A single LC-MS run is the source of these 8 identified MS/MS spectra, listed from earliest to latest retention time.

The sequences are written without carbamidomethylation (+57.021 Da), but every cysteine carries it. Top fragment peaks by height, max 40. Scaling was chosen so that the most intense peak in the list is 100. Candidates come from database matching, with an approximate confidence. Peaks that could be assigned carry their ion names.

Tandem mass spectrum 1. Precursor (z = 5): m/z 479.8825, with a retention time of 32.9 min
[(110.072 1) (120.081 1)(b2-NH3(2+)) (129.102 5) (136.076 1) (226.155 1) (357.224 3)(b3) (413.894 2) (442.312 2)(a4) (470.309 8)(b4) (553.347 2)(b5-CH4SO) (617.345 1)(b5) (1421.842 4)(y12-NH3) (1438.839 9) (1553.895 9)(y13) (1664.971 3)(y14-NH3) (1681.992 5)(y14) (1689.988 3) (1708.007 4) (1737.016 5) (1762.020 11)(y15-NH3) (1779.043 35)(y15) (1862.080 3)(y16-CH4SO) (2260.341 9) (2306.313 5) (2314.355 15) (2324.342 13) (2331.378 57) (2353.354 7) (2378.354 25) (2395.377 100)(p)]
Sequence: RVTIM[Oxidation]PKDIQLARRIRGERA
Probability: 90%
Mods: oxidation on M5
Chemical formula: C101H183N37O28S
Share of listed intensity explained: 54%
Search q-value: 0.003

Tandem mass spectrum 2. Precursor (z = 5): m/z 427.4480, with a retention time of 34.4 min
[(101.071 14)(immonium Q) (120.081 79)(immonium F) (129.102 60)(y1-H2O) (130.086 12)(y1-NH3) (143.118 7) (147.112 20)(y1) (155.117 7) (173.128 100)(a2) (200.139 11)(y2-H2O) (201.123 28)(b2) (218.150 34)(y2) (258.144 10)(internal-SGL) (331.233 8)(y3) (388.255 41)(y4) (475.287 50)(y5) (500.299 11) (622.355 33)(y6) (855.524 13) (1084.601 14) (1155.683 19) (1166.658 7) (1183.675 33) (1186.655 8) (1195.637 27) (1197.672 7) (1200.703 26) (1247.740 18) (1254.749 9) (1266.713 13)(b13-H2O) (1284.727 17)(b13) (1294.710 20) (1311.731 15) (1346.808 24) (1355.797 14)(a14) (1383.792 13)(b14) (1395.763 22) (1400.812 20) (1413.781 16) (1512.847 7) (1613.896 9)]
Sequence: TVNAKTAGKGKLDVQFSGLAK
Probability: 90%
Mods: none
Chemical formula: C94H161N27O29
Share of listed intensity explained: 62%
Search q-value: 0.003
Protein: Filamin-A (Flna, Q8BTM8)
Position in protein: 896-916

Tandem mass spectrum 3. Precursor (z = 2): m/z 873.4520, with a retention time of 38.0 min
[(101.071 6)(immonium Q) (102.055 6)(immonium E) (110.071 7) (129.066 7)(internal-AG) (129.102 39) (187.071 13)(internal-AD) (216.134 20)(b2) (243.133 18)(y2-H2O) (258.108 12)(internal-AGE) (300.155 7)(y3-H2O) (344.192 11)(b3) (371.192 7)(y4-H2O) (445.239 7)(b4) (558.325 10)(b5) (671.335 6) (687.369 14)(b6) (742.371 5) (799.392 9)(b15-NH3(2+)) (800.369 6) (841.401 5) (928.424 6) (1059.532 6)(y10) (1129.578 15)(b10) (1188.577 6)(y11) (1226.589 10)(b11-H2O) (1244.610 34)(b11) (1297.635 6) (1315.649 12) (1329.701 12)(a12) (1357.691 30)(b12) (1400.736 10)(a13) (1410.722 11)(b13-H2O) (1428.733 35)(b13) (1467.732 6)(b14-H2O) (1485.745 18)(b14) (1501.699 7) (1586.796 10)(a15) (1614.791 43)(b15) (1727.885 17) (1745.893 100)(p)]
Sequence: SKQTLEKENADLAGEL
Probability: 99%
Mods: none
Chemical formula: C73H124N20O29
Share of listed intensity explained: 81%
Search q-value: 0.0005
Protein: Myosin-11 (Myh11, O08638)
Position in protein: 1225-1240

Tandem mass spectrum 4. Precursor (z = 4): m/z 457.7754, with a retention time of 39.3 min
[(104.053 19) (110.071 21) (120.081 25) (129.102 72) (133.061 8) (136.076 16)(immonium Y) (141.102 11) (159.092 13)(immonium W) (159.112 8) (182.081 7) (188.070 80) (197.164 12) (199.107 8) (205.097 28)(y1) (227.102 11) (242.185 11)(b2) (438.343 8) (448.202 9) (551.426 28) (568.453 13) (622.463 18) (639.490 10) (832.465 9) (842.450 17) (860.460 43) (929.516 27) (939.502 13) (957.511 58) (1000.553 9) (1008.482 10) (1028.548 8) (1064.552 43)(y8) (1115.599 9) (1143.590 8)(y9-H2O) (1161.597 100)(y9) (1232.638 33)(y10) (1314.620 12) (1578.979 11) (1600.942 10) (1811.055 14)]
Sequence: KIKIIAPPERKYSVW
Probability: 90%
Mods: none
Chemical formula: C88H142N22O20
Share of listed intensity explained: 29%
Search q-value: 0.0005

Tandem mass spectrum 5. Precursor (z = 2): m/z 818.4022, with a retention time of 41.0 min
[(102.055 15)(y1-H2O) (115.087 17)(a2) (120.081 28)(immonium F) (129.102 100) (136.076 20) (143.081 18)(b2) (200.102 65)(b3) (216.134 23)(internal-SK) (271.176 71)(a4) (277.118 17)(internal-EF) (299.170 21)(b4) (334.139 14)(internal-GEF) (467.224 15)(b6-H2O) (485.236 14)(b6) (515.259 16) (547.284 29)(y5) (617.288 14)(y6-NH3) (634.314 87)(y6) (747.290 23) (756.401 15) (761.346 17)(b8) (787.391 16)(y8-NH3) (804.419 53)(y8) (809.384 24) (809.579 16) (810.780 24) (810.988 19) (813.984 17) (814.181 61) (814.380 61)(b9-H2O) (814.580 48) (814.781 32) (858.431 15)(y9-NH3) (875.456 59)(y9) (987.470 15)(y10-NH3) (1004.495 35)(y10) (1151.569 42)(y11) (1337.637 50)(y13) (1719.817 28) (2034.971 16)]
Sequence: AAGVGEFEAGISKNGQT
Probability: 99%
Mods: none
Chemical formula: C69H110N20O26
Share of listed intensity explained: 64%
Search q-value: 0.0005

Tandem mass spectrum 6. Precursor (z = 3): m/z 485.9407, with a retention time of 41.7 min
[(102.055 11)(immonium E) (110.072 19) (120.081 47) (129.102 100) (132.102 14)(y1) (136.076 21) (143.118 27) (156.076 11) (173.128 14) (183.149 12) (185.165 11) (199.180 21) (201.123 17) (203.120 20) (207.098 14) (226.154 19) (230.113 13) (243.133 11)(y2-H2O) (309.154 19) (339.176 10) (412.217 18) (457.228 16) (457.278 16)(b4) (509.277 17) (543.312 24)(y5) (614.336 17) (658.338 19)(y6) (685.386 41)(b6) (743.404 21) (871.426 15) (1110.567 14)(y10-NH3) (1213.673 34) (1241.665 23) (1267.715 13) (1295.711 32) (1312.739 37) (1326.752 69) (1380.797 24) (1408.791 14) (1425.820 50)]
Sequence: KVTQLDLDGPKEL
Probability: 90%
Mods: none
Chemical formula: C64H110N16O22
Share of listed intensity explained: 16%
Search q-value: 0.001
Protein: 28 kDa heat- and acid-stable phosphoprotein (Pdap1, Q3UHX2)
Position in protein: 95-107

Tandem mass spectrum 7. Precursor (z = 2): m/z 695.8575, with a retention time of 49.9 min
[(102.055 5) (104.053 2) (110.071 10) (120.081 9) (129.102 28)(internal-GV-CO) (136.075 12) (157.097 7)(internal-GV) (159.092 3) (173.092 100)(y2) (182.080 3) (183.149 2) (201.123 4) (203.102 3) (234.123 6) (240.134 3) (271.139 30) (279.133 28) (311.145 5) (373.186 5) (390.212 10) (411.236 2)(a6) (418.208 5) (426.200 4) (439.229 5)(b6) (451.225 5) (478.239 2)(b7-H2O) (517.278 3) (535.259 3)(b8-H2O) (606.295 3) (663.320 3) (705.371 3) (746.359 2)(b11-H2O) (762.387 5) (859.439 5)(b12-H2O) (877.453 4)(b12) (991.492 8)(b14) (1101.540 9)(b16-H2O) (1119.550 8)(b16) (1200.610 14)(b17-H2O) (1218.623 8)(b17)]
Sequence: GGPGGLGGPGGLGGAGVPG
Probability: 90%
Mods: none
Chemical formula: C59H95N19O20
Share of listed intensity explained: 55%
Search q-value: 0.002

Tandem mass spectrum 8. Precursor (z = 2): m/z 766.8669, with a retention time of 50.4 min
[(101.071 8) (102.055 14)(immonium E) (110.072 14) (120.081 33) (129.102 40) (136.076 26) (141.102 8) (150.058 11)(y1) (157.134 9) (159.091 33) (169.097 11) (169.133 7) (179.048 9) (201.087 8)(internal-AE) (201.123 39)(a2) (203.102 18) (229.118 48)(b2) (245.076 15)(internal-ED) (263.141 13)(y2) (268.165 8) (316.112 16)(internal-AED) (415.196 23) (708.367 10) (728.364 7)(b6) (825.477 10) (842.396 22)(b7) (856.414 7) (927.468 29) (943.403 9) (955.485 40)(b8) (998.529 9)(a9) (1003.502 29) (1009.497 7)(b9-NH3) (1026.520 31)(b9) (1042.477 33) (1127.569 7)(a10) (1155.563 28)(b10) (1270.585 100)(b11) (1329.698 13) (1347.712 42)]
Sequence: VEVERDNLAEDIM
Probability: 99%
Mods: none
Chemical formula: C63H105N17O25S
Share of listed intensity explained: 49%
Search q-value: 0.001
Protein: Vimentin (Vim, P20152)
Position in protein: 171-183

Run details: The sample under study is from Mus musculus. The experiment did not involve protease digestion of the sample. The experiment used Q Exactive as its mass spectrometer.